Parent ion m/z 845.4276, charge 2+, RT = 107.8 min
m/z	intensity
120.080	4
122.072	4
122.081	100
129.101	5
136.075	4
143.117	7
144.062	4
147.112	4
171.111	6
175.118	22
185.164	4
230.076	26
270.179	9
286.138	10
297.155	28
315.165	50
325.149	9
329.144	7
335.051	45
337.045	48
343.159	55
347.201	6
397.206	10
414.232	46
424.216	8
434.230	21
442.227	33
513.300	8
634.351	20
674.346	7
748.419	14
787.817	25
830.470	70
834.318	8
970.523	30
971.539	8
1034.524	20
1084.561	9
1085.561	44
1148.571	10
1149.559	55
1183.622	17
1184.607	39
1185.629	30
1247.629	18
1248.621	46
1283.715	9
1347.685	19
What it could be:
  GDGLVVN(deam)GM(ox)PVSLSATR 99%
Modified residues: deamidation on N7 and oxidation on M9; Formula: C70H120N20O26S; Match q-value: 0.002; Measured neutral mass: 1688.841 Da
Interpreted peaks:
* 830.470 = y8
* 1149.559 = y11
* 343.159 = b4
* 315.165 = a4
* 414.232 = a5
* 1248.621 = y12
* 442.227 = b5
* 970.523 = y10-CH4SO
* 230.076 = b3
* 175.118 = y1
* 434.230 = y4
* 1034.524 = y10
* 634.351 = y6
* 1347.685 = y13
* 286.138 = internal DGL
* 270.179 = internal GLV
* 325.149 = b4-H2O
* 424.216 = b5-H2O
* 674.346 = y13++
* 347.201 = y3

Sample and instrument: Sample conditions: organism: marine phytoplankton community (marine metagenome); material: seawater particulate biomass on GFF filter; setting: coastal Antarctic surface ocean, shipboard incubation; treatment: iron + zinc. Digestion was done with trypsin. Data were collected on Orbitrap Fusion.